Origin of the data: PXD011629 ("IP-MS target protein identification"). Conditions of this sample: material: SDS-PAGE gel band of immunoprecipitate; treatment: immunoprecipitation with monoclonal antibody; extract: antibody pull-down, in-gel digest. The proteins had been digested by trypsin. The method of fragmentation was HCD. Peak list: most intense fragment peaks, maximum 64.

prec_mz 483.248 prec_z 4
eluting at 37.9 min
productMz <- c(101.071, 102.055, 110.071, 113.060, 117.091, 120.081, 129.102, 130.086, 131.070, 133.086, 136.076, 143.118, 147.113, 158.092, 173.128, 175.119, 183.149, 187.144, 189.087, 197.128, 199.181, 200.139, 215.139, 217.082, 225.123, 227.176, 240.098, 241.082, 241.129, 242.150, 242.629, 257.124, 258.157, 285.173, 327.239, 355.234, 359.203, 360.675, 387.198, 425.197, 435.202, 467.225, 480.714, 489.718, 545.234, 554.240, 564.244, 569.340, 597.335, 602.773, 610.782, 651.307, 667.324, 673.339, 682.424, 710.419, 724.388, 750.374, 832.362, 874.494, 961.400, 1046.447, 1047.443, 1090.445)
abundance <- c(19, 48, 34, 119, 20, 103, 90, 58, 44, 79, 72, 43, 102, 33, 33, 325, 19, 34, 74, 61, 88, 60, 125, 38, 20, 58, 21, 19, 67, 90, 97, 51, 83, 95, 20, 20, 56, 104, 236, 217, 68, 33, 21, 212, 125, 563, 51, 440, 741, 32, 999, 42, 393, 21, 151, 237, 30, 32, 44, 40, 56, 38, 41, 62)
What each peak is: 175.119 -> y1 +R; 435.202 -> y3 +ME; 564.244 -> y4 +E; 360.675 -> y5^2 +R; 425.197 -> y6^2 +E; 489.718 -> y7^2 +E; 554.240 -> y8^2 +E; 610.782 -> y9^2 +L; 667.324 -> y10^2 +I; 258.157 -> b2 +TR; 387.198 -> b3 +E; 242.629 -> b4^2 +P; 597.335 -> b5 +L; 710.419 -> b6 +I; 158.092 -> y1-NH3; 832.362 -> y6-NH3; 961.400 -> y7-NH3; 480.714 -> y7-H2O^2; 1090.445 -> y8-NH3; 545.234 -> y8-H2O^2; 241.129 -> b2-NH3; 467.225 -> b4-NH3; 359.203 -> a3; 569.340 -> a5; 682.424 -> a6; 199.181 -> int(LI-CO); 227.176 -> int(LI); 102.055 -> Imm-E
Assignment: TREPLILEEEREMER
Posterior probability: 99%
Monoisotopic mass: 1928.9626 Da | Matched intensity: 75% | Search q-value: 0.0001 | Protein match: WD repeat-containing protein 3 (WDR3, Q9UNX4) | Taxon: Homo sapiens | Order not shown by the fragments: T1-R2, M13-E14